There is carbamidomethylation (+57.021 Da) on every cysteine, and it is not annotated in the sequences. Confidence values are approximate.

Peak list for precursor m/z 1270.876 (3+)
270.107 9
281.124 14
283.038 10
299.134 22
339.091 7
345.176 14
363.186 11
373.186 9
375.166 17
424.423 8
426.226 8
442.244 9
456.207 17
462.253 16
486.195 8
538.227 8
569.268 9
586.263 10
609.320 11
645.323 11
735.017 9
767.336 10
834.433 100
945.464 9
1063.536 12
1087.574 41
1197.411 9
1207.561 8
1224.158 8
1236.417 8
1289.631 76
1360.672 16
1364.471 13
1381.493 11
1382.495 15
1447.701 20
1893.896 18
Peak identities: y3 +ESK = 363.186; y4 +V = 462.253; y5 +F = 609.320; y7 +PQ = 834.433; y9 +TQ = 1063.536; y11 +PE = 1289.631; y11^2 = 645.323; y12 +A = 1360.672; y13 +S = 1447.701; b3 +DGP = 270.107; b13 = 1381.493; y3-H2O = 345.176; y8-NH3 = 945.464; b11-NH3 = 1236.417; b13-NH3 = 1364.471; int(PNS-H2O) = 281.124; int(PNS) = 299.134; int(PQF) = 373.186; int(PNY) = 375.166; int(PETQ) = 456.207; int(PNYY) = 538.227; b13 iso1 = 1382.495
Plausible peptides:
1) DGPMCMFDNQGGAPNYYPNSFSAPETQPQFVESK, probability 90%
Modifications: only the fixed ones | Share of listed intensity explained: 72% | Bonds covered: 10 of 33 | Protein's organism: Sparus aurata | Observed mass: 3809.606 Da | Order taken from the database: D1-P3, M4-A13, P14-F21, P24-E25, T26-Q27, P28-Q29, E32-K34

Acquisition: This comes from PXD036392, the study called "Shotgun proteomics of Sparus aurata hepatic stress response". Organism of origin: Sparus aurata. Experimental condition: material: liver; trial: net handling; time: 45 days. Protein digestion was performed with trypsin. Mass spectrometer: Q Exactive.